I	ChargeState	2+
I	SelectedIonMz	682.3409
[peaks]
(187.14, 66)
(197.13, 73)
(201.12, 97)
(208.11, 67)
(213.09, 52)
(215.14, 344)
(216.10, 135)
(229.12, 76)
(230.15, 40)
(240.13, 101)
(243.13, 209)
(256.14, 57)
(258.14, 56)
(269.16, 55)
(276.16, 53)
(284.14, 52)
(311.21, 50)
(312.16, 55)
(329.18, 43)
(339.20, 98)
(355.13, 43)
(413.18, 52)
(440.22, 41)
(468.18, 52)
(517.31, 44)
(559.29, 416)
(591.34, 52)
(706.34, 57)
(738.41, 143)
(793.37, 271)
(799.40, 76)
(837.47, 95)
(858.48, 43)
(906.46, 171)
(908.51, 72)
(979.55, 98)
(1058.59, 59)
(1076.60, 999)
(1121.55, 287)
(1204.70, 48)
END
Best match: LESQISEW[Oxidation]VEK [70%]; or something unlisted [30%]
Ion assignments: 201.12 is internal IS, 215.14 is a2, 216.10 is internal SQ, 229.12 is internal VE, 243.13 is b2, 258.14 is y2-H2O, 276.16 is y2, 312.16 is b3-H2O, 329.18 is internal SQI, 440.22 is b4-H2O, 559.29 is y4-H2O, 706.34 is y5, 793.37 is y6, 906.46 is y7, 1121.55 is y9

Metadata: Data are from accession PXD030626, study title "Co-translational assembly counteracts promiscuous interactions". This one is from Saccharomyces cerevisiae. Recorded for this sample: material: affinity pull-down eluate. The sample was digested using trypsin. Spectra from Orbitrap Fusion Lumos. Charge deconvolution was applied to those fragments whose charge was readable.